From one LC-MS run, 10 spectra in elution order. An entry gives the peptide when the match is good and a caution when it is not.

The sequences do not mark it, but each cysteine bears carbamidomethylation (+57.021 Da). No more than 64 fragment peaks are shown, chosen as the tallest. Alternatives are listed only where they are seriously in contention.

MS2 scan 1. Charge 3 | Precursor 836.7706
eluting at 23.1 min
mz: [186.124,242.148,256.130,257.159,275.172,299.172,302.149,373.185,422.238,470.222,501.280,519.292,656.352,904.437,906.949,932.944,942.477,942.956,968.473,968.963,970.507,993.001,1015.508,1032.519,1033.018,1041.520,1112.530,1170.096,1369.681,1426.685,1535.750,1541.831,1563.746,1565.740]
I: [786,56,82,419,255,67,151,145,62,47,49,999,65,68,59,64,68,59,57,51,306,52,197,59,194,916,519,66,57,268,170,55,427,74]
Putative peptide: AVAGKPTAAEATAQRN[Deamidated]SVQHPFGAK
Confidence: favoured, 80%
Not ruled out: AVAGKPTAAEATAQ[Deamidated]RNSVQHPFGAK [outside chance, 10%]; AVAGKPTAAEATAQRNSVQ[Deamidated]HPFGAK [outside chance, 5%]
Measured neutral mass: 2507.290 Da
Identified fragments for the leading candidate: y5 519.292 | y20 2+ 1041.520 | internal GK 186.124 | y3-H2O 257.159 | y9 970.507 | y3 275.172 | y20-NH3 2+ 1033.018 | internal PFG 302.149 | internal PFGA 373.185 | y18 2+ 942.477 | b4 299.172 | y6 656.352 | y4 422.238 | y20-H2O 2+ 1032.519 | y17 2+ 906.949 | y12 1369.681 | b3 242.148 | y19 2+ 993.001 | internal PTAAE 470.222

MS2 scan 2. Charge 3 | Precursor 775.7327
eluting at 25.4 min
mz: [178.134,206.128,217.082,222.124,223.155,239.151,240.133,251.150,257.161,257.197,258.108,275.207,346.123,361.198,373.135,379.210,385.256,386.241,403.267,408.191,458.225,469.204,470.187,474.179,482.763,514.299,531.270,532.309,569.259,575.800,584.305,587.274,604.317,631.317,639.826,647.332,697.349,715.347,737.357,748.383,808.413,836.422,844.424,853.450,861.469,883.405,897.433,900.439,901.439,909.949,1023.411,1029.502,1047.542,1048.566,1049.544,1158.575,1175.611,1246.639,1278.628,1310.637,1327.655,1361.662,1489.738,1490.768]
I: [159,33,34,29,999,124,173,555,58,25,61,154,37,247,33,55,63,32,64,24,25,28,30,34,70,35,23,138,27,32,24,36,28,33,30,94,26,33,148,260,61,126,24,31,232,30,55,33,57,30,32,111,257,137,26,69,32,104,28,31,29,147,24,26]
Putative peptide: unknown
Measured neutral mass: 2324.176 Da

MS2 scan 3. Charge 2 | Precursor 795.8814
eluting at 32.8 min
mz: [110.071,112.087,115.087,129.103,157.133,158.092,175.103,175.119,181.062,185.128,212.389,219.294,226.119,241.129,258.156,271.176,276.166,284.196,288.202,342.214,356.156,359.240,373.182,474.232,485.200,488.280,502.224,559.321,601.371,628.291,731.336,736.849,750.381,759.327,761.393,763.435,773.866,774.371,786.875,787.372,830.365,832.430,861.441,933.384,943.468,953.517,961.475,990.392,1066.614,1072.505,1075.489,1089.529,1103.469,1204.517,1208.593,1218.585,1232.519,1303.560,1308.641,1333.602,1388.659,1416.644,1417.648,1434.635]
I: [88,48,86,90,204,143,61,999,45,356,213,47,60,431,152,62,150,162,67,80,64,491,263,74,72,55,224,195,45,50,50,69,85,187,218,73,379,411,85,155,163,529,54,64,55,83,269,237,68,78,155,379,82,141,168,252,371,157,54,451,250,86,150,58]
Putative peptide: unassigned
Measured neutral mass: 1589.748 Da

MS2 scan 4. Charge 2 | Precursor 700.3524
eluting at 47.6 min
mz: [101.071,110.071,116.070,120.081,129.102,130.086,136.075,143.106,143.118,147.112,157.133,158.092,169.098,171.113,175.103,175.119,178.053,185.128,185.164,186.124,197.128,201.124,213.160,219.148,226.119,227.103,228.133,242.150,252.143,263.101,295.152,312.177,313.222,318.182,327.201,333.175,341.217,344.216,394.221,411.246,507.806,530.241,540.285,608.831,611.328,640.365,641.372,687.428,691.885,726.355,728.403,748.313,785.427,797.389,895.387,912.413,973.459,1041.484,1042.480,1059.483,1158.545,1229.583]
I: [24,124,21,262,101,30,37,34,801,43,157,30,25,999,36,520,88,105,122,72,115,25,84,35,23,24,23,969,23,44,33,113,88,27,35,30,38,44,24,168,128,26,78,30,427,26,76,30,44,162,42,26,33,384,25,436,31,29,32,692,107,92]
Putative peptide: unidentified
Measured neutral mass: 1398.690 Da

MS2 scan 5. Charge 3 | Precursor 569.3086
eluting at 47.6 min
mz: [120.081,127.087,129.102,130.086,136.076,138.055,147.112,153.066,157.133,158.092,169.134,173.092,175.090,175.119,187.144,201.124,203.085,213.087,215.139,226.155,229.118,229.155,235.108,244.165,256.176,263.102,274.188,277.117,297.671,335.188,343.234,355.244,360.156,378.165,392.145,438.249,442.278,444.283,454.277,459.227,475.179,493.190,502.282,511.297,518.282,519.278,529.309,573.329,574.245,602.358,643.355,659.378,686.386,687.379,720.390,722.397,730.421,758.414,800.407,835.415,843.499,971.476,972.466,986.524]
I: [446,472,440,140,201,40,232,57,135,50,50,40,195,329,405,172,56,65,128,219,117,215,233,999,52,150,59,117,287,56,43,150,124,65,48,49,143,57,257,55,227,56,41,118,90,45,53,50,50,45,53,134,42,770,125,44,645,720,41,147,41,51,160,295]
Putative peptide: RVVSSTGALDFT[Formyl]TVPK
Confidence: favoured, 80%
Not ruled out: RVVSSTGALDFTT[Formyl]VPK [outside chance, 5%]
Measured neutral mass: 1704.904 Da
Identified fragments for the leading candidate: y2 244.165 | b7 687.379 | b8 758.414 | a8 730.421 | b2-NH3 2+ 120.081 | y1-H2O 129.102 | b10 986.524 | internal DF-CO 235.108 | y1 147.112 | y2-H2O 226.155 | internal TV 201.124 | b3 355.244 | internal DF 263.102 | y7 835.415 | b4 442.278 | y1-NH3 130.086 | a7 659.378 | y6 720.390 | internal FT[Formyl]T-H2O 360.156 | b5-H2O 511.297 | internal FT[Formyl] 277.117 | internal LD 229.118 | internal FT[Formyl]T 378.165 | y4 444.283 | b7-H2O 2+ 335.188 | internal DFT[Formyl]T 493.190 | b5 529.309 | b2 256.176 | y5 573.329 | internal DFT[Formyl] 392.145 | y3 343.234

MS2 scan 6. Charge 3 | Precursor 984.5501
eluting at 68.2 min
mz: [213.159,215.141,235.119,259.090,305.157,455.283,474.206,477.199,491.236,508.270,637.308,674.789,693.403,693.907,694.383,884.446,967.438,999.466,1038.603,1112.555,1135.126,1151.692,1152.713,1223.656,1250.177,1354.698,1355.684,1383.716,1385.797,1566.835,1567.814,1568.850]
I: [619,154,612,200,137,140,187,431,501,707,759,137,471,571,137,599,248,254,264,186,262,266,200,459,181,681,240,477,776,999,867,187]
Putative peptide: LVLELDGEVVERVDPHIGLLHR[Methyl]GTE[Methyl]K
Confidence: outside chance, 35%
Not ruled out: none
Measured neutral mass: 2950.628 Da
Identified fragments: b14 1566.835 | y12 1385.797 | b2 213.159 | y12 2+ isotope 693.907 | y12 2+ 693.403 | y10 1151.692 | y9 1038.603 | y20 2+ 1135.126 | b4 455.283

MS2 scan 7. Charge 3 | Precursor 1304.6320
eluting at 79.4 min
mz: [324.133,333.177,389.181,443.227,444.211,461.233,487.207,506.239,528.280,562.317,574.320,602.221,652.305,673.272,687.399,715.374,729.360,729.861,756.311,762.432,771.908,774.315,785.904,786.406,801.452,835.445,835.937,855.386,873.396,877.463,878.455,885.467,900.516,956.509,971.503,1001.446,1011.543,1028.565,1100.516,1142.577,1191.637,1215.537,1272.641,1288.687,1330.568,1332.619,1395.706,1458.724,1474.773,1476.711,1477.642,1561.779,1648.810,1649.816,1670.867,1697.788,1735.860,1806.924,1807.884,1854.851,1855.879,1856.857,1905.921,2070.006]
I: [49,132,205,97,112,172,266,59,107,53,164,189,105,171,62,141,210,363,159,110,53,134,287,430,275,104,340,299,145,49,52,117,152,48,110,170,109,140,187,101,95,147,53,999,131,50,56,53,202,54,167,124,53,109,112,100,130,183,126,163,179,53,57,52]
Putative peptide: YWHDATVQVDDFKNEGVVASSSWPYQVNLLQADK selected as M+2
Confidence: probable, 95%
Not ruled out: none
Measured neutral mass: 3910.874 Da (M+2 peak)
Residues the ladder does not order: Y1-H3, D4-A5, K13-V18, A32-K34
Identified fragments: y11 1288.687 | b7-H2O 855.386 | y7 801.452 | b3 487.207 | internal PYQ 389.181 | y12 1474.773 | b9 1100.516 | y16 1806.924 | y4 461.233 | b5 673.272 | b8 1001.446 | b12 1477.642 | y5 574.320 | b6-H2O 756.311 | y8 900.516 | b10 1215.537 | b7 873.396 | internal PYQVNL 715.374 | y9 1028.565 | b6 774.315 | y3 333.177 | b11 1330.568 | y15 1735.860 | y13 1561.779 | y4-NH3 444.211 | y9-NH3 1011.543 | y14 isotope 1649.816 | y4-H2O 443.227 | y10 1191.637 | y6 687.399 | y14 1648.810 | internal HDA 324.133

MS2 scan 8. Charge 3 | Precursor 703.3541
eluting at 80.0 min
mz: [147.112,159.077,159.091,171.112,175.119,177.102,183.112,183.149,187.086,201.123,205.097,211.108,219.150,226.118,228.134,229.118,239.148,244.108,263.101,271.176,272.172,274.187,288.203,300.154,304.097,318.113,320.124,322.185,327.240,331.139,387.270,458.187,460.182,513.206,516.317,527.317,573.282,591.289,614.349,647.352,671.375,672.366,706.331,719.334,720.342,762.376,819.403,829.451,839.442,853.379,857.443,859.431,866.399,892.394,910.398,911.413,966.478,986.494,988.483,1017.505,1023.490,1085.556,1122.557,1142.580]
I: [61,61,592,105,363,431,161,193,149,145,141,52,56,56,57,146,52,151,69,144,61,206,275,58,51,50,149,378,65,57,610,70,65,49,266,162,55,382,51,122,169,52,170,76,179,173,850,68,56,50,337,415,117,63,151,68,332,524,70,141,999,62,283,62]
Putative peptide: KAVE[Methyl]TAGWEVGFDGMEVRL
Confidence: favoured, 75%
Not ruled out: K[Methyl]AVETAGWEVGFDGMEVRL [outside chance, 10%]
Measured neutral mass: 2107.040 Da
Identified fragments for the leading candidate: y9 1023.490 | y7 819.403 | y3 387.270 | immonium W 159.091 | b9 986.494 | internal GF-CO 177.102 | b8 857.443 | y8 966.478 | y10 1122.557 | y2 288.203 | y4 516.317 | b7 671.375 | b2-NH3 183.112 | internal GW 244.108 | internal GFD 320.124 | internal EV 229.118 | internal EV-CO 201.123 | y2-NH3 271.176 | internal GF 205.097 | y5 647.352 | internal AV 171.112 | y12 2+ 719.334 | internal FD 263.101 | a8 829.451 | b10 1085.556 | b11 1142.580 | b8-H2O 839.442 | internal EV-H2O 211.108 | b6 614.349 | internal DGM 304.097 | internal GME 318.113

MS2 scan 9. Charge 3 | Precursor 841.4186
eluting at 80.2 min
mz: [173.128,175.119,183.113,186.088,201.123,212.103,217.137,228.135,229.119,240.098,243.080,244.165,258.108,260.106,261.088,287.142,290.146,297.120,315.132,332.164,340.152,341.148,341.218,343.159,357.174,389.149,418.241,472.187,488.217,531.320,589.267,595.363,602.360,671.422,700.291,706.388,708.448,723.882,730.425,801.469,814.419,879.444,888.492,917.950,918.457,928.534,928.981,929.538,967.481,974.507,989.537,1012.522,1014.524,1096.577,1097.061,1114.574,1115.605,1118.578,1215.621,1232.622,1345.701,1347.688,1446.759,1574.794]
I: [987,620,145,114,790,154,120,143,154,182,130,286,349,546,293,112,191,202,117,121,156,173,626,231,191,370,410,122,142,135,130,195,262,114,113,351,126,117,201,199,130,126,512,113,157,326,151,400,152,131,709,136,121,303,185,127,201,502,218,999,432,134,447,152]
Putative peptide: no peptide assigned
Measured neutral mass: 2521.234 Da

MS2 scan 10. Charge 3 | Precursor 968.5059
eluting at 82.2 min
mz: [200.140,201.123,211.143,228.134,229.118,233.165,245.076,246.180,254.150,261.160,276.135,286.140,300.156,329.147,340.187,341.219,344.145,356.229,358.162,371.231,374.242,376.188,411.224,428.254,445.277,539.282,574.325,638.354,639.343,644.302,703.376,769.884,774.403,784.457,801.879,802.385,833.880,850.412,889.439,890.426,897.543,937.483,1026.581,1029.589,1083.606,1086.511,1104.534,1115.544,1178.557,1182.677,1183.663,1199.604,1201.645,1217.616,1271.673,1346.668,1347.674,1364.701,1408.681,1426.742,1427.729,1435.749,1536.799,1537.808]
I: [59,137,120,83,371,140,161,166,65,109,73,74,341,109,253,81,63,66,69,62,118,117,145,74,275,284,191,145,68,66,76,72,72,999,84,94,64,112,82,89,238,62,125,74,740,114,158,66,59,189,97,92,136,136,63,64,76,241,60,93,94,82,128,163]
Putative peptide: unassigned
Measured neutral mass: 2902.496 Da

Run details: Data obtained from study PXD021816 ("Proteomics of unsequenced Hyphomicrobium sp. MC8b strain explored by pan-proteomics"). Source organism: Hyphomicrobium sp. MC8b. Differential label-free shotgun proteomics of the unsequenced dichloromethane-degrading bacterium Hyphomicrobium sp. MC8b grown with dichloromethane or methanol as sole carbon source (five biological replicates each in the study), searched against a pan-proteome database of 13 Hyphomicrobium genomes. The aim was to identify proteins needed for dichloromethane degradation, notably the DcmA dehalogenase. Sample conditions: strain: MC8b; material: cells; medium: mineral minimal medium; time: exponential phase; genome: PRJEB40967. Digest: trypsin. Acquisition was done on Q Exactive HF.